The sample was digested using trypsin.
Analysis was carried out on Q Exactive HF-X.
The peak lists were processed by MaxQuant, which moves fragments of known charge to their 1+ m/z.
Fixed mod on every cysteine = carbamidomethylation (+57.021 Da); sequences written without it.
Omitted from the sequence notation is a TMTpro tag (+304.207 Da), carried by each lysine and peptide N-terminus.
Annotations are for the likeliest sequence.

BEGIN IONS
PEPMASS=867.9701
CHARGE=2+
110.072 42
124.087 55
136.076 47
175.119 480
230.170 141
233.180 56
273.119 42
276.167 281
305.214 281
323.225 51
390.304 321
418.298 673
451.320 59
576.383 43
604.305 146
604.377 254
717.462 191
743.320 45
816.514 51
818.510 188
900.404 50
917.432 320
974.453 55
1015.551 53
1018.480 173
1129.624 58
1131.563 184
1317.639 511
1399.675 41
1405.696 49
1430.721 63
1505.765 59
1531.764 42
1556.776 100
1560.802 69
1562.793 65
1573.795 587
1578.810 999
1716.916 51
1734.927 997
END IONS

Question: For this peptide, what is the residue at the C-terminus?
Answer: R, that is, arginine.

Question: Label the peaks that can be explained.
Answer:
  175.119 y1 +R
  604.305 y5
  917.432 y8 +PSE
  1018.480 y9 +T
  1131.563 y10 +L
  1317.639 y11 +W
  418.298 b1 +I
  604.377 b2 +W
  717.462 b3 +L
  818.510 b4 +T
  273.119 y2-NH3
  900.404 y8-NH3
  390.304 a1
  576.383 a2
  1734.927 parent
  305.214 cleaved tag

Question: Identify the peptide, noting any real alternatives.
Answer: IWLTPSENSIDR (confidence 99%)